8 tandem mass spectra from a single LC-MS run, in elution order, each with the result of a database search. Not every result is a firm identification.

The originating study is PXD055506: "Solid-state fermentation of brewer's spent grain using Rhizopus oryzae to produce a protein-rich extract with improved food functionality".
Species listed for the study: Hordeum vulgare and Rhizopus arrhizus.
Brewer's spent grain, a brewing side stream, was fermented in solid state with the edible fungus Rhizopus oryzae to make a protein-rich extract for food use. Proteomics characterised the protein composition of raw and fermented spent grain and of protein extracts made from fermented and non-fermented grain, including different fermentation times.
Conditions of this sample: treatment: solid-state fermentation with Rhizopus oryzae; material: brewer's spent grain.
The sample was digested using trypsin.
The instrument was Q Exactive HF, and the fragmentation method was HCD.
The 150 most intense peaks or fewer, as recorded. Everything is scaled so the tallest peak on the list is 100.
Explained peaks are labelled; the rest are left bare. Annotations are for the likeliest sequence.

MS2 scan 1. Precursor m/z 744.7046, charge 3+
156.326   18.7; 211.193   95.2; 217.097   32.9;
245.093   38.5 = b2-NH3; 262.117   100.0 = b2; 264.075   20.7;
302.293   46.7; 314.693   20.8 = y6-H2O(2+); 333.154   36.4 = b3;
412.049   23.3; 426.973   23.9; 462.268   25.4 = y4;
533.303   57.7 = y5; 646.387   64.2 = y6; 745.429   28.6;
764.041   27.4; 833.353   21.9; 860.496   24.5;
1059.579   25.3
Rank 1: FNAPLAHQ(+0.98)M(+15.99)MAGADLLAVTSR picked at isotope +1
Conf.: 85%
Next best: something else (prob. 15%)
Molecular formula: C96H155N27O30S2

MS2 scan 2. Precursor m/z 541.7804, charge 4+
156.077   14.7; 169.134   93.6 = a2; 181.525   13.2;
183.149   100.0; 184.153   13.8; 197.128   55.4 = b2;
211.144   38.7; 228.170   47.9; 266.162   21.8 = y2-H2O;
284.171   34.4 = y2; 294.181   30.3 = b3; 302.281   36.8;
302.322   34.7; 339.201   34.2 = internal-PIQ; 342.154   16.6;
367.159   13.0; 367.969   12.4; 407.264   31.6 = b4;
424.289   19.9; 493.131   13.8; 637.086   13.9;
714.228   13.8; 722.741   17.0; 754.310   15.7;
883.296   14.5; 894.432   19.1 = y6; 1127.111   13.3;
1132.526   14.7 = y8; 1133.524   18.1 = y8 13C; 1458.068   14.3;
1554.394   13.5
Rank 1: PVPIQPGTEITHNYFWHK
Conf.: 90%
Next best: nothing close
Molecular formula: C103H146N26O26

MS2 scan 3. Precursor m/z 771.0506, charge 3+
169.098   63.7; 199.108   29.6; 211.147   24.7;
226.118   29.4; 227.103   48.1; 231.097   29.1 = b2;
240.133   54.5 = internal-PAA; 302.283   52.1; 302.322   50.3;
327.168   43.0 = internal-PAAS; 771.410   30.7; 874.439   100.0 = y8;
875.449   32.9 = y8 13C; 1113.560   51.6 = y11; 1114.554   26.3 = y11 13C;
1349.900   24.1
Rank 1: TESVEVPAASPEPAAPIDSSIDK picked at isotope +1
Conf.: 60%
Next best: something else (prob. 40%)

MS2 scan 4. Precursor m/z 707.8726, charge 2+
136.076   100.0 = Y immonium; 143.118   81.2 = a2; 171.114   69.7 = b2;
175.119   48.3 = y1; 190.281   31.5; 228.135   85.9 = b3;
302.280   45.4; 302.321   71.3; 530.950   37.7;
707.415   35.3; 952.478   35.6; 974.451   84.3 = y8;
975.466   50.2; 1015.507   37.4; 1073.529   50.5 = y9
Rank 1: AVGLVSSEFSYVR picked at isotope +1
Conf.: 90%
Next best: nothing close
Molecular formula: C64H100N16O20

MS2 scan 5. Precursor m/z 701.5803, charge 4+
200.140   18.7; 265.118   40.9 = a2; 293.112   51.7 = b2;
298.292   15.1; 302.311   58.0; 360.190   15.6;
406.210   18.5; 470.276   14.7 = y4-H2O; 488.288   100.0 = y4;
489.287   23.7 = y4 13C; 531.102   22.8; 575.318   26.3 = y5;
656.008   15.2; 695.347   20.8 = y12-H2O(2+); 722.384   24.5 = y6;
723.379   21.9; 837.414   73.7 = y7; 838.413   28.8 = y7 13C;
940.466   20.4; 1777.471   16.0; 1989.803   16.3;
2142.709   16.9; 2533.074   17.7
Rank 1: YEIEYHPHGPDGPVM(+15.99)NIDFSPPFK picked at isotope +1
Conf.: 60%
Next best: something else (prob. 40%)

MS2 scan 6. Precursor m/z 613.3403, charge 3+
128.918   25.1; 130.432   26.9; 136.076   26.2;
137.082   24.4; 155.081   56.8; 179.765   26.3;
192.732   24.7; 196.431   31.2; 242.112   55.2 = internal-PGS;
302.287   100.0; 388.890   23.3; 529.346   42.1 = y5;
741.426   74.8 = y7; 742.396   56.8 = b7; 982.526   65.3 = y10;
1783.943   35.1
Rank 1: LHSFSIGLPGSPDLVAAR picked at isotope +1
Conf.: 60%
Next best: something else (prob. 40%)

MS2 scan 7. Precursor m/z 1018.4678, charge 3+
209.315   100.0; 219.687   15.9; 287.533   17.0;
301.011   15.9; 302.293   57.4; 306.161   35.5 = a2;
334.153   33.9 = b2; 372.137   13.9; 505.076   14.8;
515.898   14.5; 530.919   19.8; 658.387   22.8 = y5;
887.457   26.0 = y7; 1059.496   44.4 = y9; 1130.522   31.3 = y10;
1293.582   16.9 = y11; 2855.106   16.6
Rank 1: FWETISQEHGIDSTGAYAGDNDLQLER picked at isotope +1
Conf.: 55%
Next best: something else (prob. 45%)

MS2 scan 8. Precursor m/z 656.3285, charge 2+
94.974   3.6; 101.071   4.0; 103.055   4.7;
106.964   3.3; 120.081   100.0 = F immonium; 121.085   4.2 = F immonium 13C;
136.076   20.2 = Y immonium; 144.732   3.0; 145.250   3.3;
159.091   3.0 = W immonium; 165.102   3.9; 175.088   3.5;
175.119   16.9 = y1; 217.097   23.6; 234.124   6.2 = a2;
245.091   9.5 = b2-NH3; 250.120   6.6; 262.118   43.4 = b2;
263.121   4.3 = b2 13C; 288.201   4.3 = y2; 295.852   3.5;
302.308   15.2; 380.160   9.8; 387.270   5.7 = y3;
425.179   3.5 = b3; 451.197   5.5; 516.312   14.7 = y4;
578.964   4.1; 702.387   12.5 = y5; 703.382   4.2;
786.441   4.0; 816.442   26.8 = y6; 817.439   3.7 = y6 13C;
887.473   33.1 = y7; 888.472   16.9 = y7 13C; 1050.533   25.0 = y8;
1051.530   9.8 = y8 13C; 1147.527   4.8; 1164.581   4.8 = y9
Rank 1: FNYANWEVLR
Conf.: 99%
Next best: nothing close
Molecular formula: C62H86N16O16
Cleavage: one end was not made by the enzyme